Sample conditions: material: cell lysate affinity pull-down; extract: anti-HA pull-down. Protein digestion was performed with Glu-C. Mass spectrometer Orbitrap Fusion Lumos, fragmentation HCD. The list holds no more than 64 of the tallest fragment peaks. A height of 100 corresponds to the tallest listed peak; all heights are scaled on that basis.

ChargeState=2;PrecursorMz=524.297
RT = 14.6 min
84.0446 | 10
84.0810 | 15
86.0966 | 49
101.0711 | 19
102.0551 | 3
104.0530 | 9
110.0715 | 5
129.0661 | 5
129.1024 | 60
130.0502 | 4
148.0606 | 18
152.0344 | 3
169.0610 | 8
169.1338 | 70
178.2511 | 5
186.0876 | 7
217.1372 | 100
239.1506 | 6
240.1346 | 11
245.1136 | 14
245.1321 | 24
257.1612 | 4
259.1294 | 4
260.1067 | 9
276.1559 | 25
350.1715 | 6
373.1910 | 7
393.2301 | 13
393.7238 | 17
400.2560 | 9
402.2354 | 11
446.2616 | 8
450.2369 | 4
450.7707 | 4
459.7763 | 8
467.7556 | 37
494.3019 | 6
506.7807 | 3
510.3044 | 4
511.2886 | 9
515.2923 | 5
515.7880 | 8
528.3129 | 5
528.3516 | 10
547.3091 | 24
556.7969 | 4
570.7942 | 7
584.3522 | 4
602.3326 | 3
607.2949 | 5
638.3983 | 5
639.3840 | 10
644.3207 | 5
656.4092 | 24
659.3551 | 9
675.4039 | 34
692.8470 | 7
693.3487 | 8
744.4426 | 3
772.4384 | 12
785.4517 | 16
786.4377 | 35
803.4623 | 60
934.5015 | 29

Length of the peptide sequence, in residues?
9 amino acid residues.

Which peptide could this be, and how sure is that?
LMQKTGLKE, probability 99%

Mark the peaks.
84.04 [imm(E-18)], 84.08 [imm(K-17)], 86.10 [imm(L/I)], 101.07 [imm(Q)], 102.06 [imm(E)], 104.05 [imm(M)], 130.05 [y1-18], 148.06 [y1], 217.14 [a2], 245.13 [b2], 257.16 [internal QK], 259.13 [y2-17], 260.11 [internal MQ], 276.16 [y2], 373.19 [b3], 393.23 [y7-18(2+)], 393.72 [y7-17(2+)], 400.26 [internal KTGL], 402.24 [y7(2+)], 446.26 [y4], 450.77 [b8(2+)], 467.76 [y8(2+)], 515.29 [precursor-18(2+)], 515.79 [precursor-17(2+)], 547.31 [y5], 602.33 [b5], 659.36 [b6], 675.40 [y6], 744.44 [a7], 772.44 [b7], 785.45 [y7-18], 786.44 [y7-17], 803.46 [y7], 934.50 [y8]

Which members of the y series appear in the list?
y1, y2, y4, y5, y6, y7 and y8.